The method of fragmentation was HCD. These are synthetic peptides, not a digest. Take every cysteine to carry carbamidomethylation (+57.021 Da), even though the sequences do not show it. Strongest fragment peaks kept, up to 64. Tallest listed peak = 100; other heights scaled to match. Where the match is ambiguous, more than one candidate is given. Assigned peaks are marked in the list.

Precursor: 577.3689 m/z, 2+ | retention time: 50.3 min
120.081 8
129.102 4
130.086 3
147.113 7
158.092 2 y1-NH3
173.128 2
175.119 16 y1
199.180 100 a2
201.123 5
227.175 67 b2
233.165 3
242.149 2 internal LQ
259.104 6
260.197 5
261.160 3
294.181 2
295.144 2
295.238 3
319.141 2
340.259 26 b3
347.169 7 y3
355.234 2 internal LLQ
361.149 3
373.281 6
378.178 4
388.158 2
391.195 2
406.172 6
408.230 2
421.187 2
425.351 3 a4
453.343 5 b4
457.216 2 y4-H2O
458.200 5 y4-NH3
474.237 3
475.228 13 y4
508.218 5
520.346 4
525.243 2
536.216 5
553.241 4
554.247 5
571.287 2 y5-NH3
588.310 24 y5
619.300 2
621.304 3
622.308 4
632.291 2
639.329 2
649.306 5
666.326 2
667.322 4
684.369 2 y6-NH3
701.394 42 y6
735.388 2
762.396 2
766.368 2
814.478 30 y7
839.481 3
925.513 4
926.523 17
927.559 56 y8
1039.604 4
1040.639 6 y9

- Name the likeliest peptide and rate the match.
  IILILLQGDR (high)

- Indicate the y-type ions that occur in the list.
  y1, y3, y4, y5, y6, y7, y8 and y9.

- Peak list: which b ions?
  b2, b3 and b4.